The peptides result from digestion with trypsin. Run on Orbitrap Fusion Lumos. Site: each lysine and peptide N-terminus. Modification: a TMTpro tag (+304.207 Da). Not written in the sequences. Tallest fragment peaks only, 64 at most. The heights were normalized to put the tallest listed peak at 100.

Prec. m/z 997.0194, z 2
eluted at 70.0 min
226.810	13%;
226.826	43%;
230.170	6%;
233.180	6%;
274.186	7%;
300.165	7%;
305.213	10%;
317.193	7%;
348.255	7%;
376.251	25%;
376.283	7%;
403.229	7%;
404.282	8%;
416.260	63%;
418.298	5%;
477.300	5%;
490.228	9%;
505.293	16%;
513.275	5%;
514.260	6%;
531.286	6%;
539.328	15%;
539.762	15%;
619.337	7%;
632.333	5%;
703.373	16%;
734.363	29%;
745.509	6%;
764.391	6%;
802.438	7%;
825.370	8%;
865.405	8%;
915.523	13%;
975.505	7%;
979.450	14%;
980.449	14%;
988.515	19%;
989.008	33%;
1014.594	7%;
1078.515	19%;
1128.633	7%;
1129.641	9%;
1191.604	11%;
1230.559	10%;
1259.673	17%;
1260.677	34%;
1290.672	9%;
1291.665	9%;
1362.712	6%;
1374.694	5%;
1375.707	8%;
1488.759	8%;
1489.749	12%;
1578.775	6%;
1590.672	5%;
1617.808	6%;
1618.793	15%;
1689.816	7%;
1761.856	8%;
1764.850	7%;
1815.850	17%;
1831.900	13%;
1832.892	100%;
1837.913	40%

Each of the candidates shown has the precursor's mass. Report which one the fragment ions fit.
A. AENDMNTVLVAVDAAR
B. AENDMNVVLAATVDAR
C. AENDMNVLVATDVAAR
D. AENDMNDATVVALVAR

C, i.e. AENDMNVLVATDVAAR. In terms of matched b and y ions, the counts are 14 for A, 17 for B, 22 for C and 12 for D.

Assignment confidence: near certain
Peak annotations: 317.193 y3; 416.260 y4; 531.286 y5; 632.333 y6; 703.373 y7; 802.438 y8; 915.523 y9; 1014.594 y10; 1128.633 y11; 1259.673 y12; 1374.694 y13; 1488.759 y14; 1617.808 y15; 376.251 b1; 505.293 b2; 619.337 b3; 734.363 b4; 865.405 b5; 979.450 b6; 1078.515 b7; 1191.604 b8; 1290.672 b9; 300.165 y3-NH3; 513.275 y5-H2O; 514.260 y5-NH3; 348.255 a1; 477.300 a2; 988.515 precursor-NH3++; 305.213 whole tag; 980.449 b6 isotope; 989.008 precursor-NH3++ isotope; 1129.641 y11 isotope; 1291.665 b9 isotope; 1375.707 y13 isotope
Likely interfering peptide: VMNDYLEGSYDEVR/2 at m/z 997.48, with 274.186 y2; 403.229 y3; 764.391 b4; 825.370 y7; 1230.559 y10; 1590.672 y13